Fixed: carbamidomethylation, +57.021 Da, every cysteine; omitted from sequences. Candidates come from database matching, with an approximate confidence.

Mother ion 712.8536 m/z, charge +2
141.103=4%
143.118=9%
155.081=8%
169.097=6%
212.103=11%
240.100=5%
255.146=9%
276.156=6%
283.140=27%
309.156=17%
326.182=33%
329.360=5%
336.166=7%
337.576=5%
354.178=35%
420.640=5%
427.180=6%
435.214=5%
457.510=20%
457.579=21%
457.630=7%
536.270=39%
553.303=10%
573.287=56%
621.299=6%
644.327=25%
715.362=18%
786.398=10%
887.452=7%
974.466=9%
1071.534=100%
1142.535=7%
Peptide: AGGPAPSTAAAPAEEK (confidence 99%)
Formula: C60H97N17O23; Monoisotopic mass: 1423.6943 Da; Intensity explained: 77%; Bond coverage: 8 of 15; Protein match: Large ribosomal subunit protein P1 (RPLP1, P05386); Residues the ladder does not order: A1-P4, P6-S7, P12-E14, E15-K16
Ion assignments:
| m/z | ion |
|---|---|
| 141.103 | int. PA-CO |
| 155.081 | int. GP |
| 169.097 | int. PA |
| 212.103 | int. GGP |
| 255.146 | a4 |
| 276.156 | y2 |
| 283.140 | b4 |
| 326.182 | a5 |
| 336.166 | b5-H2O |
| 354.178 | b5 |
| 427.180 | int. PAEE |
| 536.270 | y11^2 |
| 573.287 | y5 |
| 621.299 | b8-H2O |
| 644.327 | y6 |
| 715.362 | y7 |
| 786.398 | y8 |
| 887.452 | y9 |
| 1071.534 | y11 |

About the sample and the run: The sample material stems from Homo sapiens. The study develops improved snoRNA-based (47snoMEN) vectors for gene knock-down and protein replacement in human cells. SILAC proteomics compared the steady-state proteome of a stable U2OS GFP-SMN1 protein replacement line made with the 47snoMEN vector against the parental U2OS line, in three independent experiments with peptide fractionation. Experimental condition: strain: U2OS; material: whole cell lysate; method: SILAC (light vs heavy arginine), Q Exactive Top10 DDA. Fragmentation by HCD.